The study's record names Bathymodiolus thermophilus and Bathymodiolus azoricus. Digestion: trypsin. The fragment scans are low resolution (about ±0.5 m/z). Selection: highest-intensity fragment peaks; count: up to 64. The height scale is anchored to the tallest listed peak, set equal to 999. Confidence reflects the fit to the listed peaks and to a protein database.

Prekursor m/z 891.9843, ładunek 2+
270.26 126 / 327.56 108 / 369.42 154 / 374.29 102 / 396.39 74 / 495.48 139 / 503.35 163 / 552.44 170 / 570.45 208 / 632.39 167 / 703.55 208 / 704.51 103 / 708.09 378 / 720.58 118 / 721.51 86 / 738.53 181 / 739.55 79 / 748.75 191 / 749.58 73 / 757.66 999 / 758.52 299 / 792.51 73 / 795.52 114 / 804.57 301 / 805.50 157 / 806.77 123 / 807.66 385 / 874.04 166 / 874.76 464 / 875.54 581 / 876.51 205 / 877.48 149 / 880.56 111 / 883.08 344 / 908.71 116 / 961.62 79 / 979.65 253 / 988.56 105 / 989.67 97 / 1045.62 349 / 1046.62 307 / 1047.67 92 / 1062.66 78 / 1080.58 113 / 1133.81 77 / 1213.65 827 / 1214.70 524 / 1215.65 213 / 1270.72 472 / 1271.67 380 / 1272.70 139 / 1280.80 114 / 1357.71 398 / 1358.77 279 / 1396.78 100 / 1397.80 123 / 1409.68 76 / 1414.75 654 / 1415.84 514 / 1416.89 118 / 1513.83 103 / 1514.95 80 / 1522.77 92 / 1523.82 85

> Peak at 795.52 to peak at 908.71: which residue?
Observed difference: 113.19. Matching residue: leucine or isoleucine (L/I). Residue mass: 113.08.

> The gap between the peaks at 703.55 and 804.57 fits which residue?
The residue matching the gap of 101.02 is threonine (T), residue mass 101.05.

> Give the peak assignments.
374.29: y3+; 503.35: y4+; 632.39: y5+; 703.55: y6+; 804.57: y7+; 875.54: y8+; 988.56: y9+; 1045.62: y10+; 1213.65: y12+; 1270.72: y13+; 1357.71: y14+; 1414.75: y15+; 708.09: y15++; 1513.83: y16+; 757.66: y16++; 270.26: b3+; 369.42: b4+; 570.45: b7+; 738.53: b9+; 795.52: b10+; 908.71: b11+; 979.65: b12+; 1080.58: b13+; 1280.80: b15+; 1409.68: b16+; 1522.77: b17+; 1396.78: y15-H2O+; 1397.80: y15-NH3+; 552.44: b7-H2O+; 720.58: b9-H2O+; 961.62: b12-H2O+; 1062.66: b13-H2O+; 1133.81: b14-H2O+; 883.08: prec-H2O++; 704.51: y6+ iso1; 739.55: b9+ iso1; 805.50: y7+ iso1; 876.51: y8+ iso1; 1214.70: y12+ iso1; 1271.67: y13+ iso1; 1358.77: y14+ iso1; 1415.84: y15+ iso1; 1514.95: y16+ iso1; 1523.82: b17+ iso1

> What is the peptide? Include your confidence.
{"VAVVGSGPAGLATAEELNK": "99%"}

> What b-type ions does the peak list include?
b3, b4, b7, b9, b10, b11, b12, b13, b15, b16 and b17.